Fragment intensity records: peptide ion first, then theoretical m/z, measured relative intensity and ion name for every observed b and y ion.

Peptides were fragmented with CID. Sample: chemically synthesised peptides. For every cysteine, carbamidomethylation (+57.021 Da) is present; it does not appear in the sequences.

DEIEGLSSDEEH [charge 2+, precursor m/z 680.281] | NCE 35
245.077 1411 "b2"
285.119 92 "y2"
352.130 27 "y6^2+"
358.161 1407 "b3"
414.162 303 "y3"
437.183 19 "y8^2+"
487.203 1766 "b4"
501.704 96 "y9^2+"
529.189 1345 "y4"
544.225 651 "b5"
558.246 3000 "y10^2+"
616.221 3794 "y5"
622.768 175 "y11^2+"
657.309 5059 "b6"
703.253 10000 "y6"
744.341 2098 "b7"
816.337 1272 "y7"
831.373 458 "b8"
873.358 6733 "y8"
946.400 309 "b9"
1002.401 4775 "y9"
1075.443 171 "b10"
1115.485 1012 "y10"
1204.485 181 "b11"
1244.528 6 "y11"

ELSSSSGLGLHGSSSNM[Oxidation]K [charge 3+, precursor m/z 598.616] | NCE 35
243.134 576 "b2"
291.631 65 "y5^2+"
294.148 104 "y2"
330.166 93 "b3"
335.147 34 "y6^2+"
408.191 74 "y3"
417.198 74 "b4"
432.187 1573 "y8^2+"
488.729 919 "y9^2+"
495.223 186 "y4"
504.230 137 "b5"
517.240 5356 "y10^2+"
534.770 163 "b11^2+"
563.280 228 "b12^2+"
573.782 1074 "y11^2+"
582.255 701 "y5"
591.262 481 "b6"
602.293 254 "y12^2+"
645.809 10000 "y13^2+"
648.284 148 "b7"
650.312 17 "b14^2+"
669.287 737 "y6"
689.325 8965 "y14^2+"
693.828 77 "b15^2+"
726.309 500 "y7"
732.841 4409 "y15^2+"
776.357 8389 "y16^2+"
818.389 26 "b9"
863.368 182 "y8"
931.473 4 "b10"
976.452 16 "y9"
1033.473 20 "y10"
1068.532 13 "b11"
1146.557 13 "y11"
1377.643 3 "y14"

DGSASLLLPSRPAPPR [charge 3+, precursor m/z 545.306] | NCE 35
173.056 165 "b2"
175.119 190 "y1"
185.116 66 "y3^2+"
260.088 309 "b3"
269.161 193 "y5^2+"
272.172 34 "y2"
331.125 367 "b4"
347.211 802 "y6^2+"
369.224 257 "y3"
390.727 224 "y7^2+"
418.157 648 "b5"
439.254 10000 "y8^2+"
495.796 6162 "y9^2+"
531.241 1832 "b6"
537.314 2395 "y5"
549.301 37 "b11^2+"
552.338 6802 "y10^2+"
597.828 77 "b12^2+"
608.880 3572 "y11^2+"
633.346 350 "b13^2+"
644.325 1860 "b7"
652.396 4143 "y12^2+"
681.872 93 "b14^2+"
687.914 3882 "y13^2+"
693.415 51 "y6"
730.399 383 "b15^2+"
731.430 831 "y14^2+"
757.409 2128 "b8"
780.448 58 "y7"
854.462 76 "b9"
877.500 70 "y8"
941.494 177 "b10"
990.584 13 "y9"
1097.595 17 "b11"

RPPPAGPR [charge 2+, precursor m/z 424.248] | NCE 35
175.119 8350 "y1"
249.145 1656 "y5^2+"
254.161 454 "b2"
260.156 2013 "b5^2+"
272.172 3242 "y2"
329.193 834 "y3"
337.193 1168 "b7^2+"
346.198 1963 "y7^2+"
351.214 2257 "b3"
400.230 2925 "y4"
448.267 1080 "b4"
497.283 5337 "y5"
519.304 980 "b5"
576.325 887 "b6"
594.336 586 "y6"
673.378 10000 "b7"
691.389 5571 "y7"

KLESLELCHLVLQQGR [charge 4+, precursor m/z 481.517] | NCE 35
175.119 118 "y1"
180.603 96 "y3^2+"
186.118 6 "b3^2+"
232.140 717 "y2"
242.186 598 "b2"
244.632 305 "y4^2+"
286.176 65 "b5^2+"
301.174 1677 "y5^2+"
350.697 445 "b6^2+"
350.709 445 "y6^2+"
360.199 3398 "y3"
371.229 184 "b3"
407.239 185 "b7^2+"
407.251 185 "y7^2+"
408.553 570 "b10^3+"
408.561 570 "y10^3+"
441.576 836 "b11^3+"
451.575 376 "y11^3+"
458.261 430 "b4"
487.255 26 "b8^2+"
488.258 1216 "y4"
489.270 312 "y12^3+"
518.280 1095 "y13^3+"
521.957 1664 "b13^3+"
555.784 884 "b9^2+"
555.795 884 "y9^2+"
564.643 295 "b14^3+"
571.345 709 "b5"
583.650 110 "b15^3+"
598.989 249 "y15^3+"
601.342 855 "y5"
612.326 3376 "b10^2+"
612.338 3376 "y10^2+"
661.860 10000 "b11^2+"
676.859 1107 "y11^2+"
700.388 509 "b6"
700.410 509 "y6"
718.403 3555 "b12^2+"
733.401 56 "y12^2+"
776.917 19 "y13^2+"
782.432 591 "b13^2+"
813.472 35 "b7"
813.494 35 "y7"
841.438 5 "y14^2+"
846.461 5 "b14^2+"
897.980 2 "y15^2+"
950.553 4 "y8"
973.502 3 "b8"
1110.561 2 "b9"
1110.584 2 "y9"

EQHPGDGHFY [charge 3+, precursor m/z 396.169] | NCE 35
182.081 4905 "y1"
198.087 117 "b3^2+"
233.608 207 "y3^2+"
258.108 476 "b2"
262.119 668 "y4^2+"
275.124 648 "b5^2+"
319.632 2864 "y5^2+"
329.150 3267 "y2"
348.143 211 "y6^2+"
361.149 739 "b7^2+"
396.669 3237 "y7^2+"
429.678 1244 "b8^2+"
465.199 10000 "y8^2+"
466.208 1407 "y3"
492.220 83 "b4"
503.212 4375 "b9^2+"
523.230 6929 "y4"
529.228 643 "y9^2+"
549.242 251 "b5"
638.257 3196 "y5"
664.269 126 "b6"
695.278 757 "y6"
792.331 122 "y7"
858.349 25 "b8"

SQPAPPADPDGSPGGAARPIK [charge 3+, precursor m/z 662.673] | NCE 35
216.098 10000 "b2"
260.197 261 "y2"
313.151 431 "b3"
328.216 175 "y6^2+"
357.250 657 "y3"
384.188 8564 "b4"
385.238 1594 "y8^2+"
433.764 220 "y9^2+"
477.280 321 "y10^2+"
481.241 231 "b5"
505.791 312 "y11^2+"
513.351 463 "y4"
578.293 397 "b6"
584.388 2434 "y5"
611.831 4080 "y13^2+"
649.330 784 "b7"
655.425 398 "y6"
669.344 77 "y14^2+"
704.863 80 "y15^2+"
712.446 435 "y7"
753.389 1682 "y16^2+"
764.357 573 "b8"
769.468 734 "y8"
815.384 308 "b18^2+"
920.453 174 "b20^2+"
949.990 187 "y20^2+"
953.553 31 "y10"
1010.574 429 "y11"
1120.491 52 "b12"
1222.654 1027 "y13"

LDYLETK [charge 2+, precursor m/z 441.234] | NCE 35
147.113 115 "y1"
229.118 3389 "b2"
248.160 1033 "y2"
327.179 254 "y5^2+"
377.203 762 "y3"
392.182 761 "b3"
490.287 1443 "y4"
505.266 287 "b4"
634.308 620 "b5"
653.350 10000 "y5"
735.356 88 "b6"
768.377 2084 "y6"

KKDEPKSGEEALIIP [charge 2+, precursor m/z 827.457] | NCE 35
257.197 6 "b2"
342.239 3 "y3"
372.224 35 "b3"
455.323 7 "y4"
500.259 10 "b9^2+"
501.267 85 "b4"
526.360 4 "y5"
528.800 1 "y10^2+"
564.780 10 "b10^2+"
577.327 3 "y11^2+"
598.320 7 "b5"
600.299 17 "b11^2+"
641.848 4 "y12^2+"
655.403 10 "y6"
656.841 275 "b12^2+"
699.362 116 "y13^2+"
713.383 2124 "b13^2+"
726.414 72 "b6"
763.409 53 "y14^2+"
769.925 10000 "b14^2+"
784.445 11 "y7"
813.446 26 "b7"
841.467 2 "y8"
870.468 7 "b8"
928.499 5 "y9"
999.511 33 "b9"
1056.594 3 "y10"
1128.553 37 "b10"
1153.646 53 "y11"
1199.590 32 "b11"
1282.689 45 "y12"
1312.674 75 "b12"
1397.716 16 "y13"
1425.758 144 "b13"
1538.842 13 "b14"

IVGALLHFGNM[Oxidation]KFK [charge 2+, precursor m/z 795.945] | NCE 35
270.181 605 "b3"
294.181 1193 "y2"
341.218 1714 "b4"
422.276 505 "y3"
426.261 1385 "b8^2+"
444.226 297 "y7^2+"
454.302 3369 "b5"
512.755 410 "y8^2+"
567.386 2365 "b6"
569.297 1393 "y9^2+"
569.312 1393 "y4"
585.310 587 "b11^2+"
625.839 1587 "y10^2+"
649.358 1506 "b12^2+"
661.358 1311 "y11^2+"
683.354 1313 "y5"
689.869 7900 "y12^2+"
704.445 5356 "b7"
722.892 10000 "b13^2+"
739.403 2756 "y13^2+"
740.376 4758 "y6"
851.514 3508 "b8"
887.444 5830 "y7"
908.535 1099 "b9"
1022.578 1124 "b10"
1024.503 9556 "y8"
1137.587 4080 "y9"
1169.614 994 "b11"
1250.671 1548 "y10"
1297.708 2195 "b12"
1321.708 61 "y11"
1378.730 987 "y12"
1444.777 367 "b13"
1477.798 26 "y13"

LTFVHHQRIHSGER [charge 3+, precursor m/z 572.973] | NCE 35
175.119 353 "y1"
181.095 58 "y3^2+"
215.139 535 "b2"
293.141 88 "y5^2+"
304.162 53 "y2"
361.183 149 "y3"
362.207 487 "b3"
368.200 46 "b6^2+"
427.733 1077 "y7^2+"
432.230 137 "b7^2+"
448.215 809 "y4"
461.276 436 "b4"
491.762 1947 "y8^2+"
510.280 1144 "b8^2+"
560.292 8037 "y9^2+"
585.274 567 "y5"
598.335 779 "b5"
628.821 10000 "y10^2+"
635.352 542 "b10^2+"
678.356 4360 "y11^2+"
678.868 4360 "b11^2+"
698.358 698 "y6"
707.379 289 "b12^2+"
735.394 735 "b6"
751.890 9854 "y12^2+"
771.900 2128 "b13^2+"
802.414 1617 "y13^2+"
854.459 40 "y7"
863.452 309 "b7"
982.518 32 "y8"
1019.553 33 "b8"
1119.577 9 "y9"
1132.637 49 "b9"

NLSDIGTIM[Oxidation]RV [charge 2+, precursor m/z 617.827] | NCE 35
228.134 2141 "b2"
274.187 866 "y2"
315.166 530 "b3"
403.234 119 "y7^2+"
421.223 2203 "y3"
430.193 2133 "b4"
460.747 22 "y8^2+"
504.263 718 "y9^2+"
534.307 1699 "y4"
543.277 3779 "b5"
559.287 3035 "b10^2+"
560.805 745 "y10^2+"
600.299 3462 "b6"
635.354 1776 "y5"
692.376 10000 "y6"
701.346 810 "b7"
805.460 2178 "y7"
814.430 748 "b8"
920.487 2417 "y8"
961.466 594 "b9"
1007.519 7358 "y9"
1117.567 10 "b10"
1120.603 13 "y10"

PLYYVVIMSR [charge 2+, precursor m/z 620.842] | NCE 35
175.119 110 "y1"
211.144 1912 "b2"
262.151 1342 "y2"
303.176 238 "y5^2+"
374.207 3005 "b3"
393.191 2161 "y3"
434.241 280 "y7^2+"
506.276 5210 "y4"
537.271 3394 "b4"
605.344 5967 "y5"
636.339 2218 "b5"
704.412 3931 "y6"
735.408 2998 "b6"
848.492 1840 "b7"
867.476 5366 "y7"
979.532 1489 "b8"
1030.539 10000 "y8"
1066.564 858 "b9"
1143.623 885 "y9"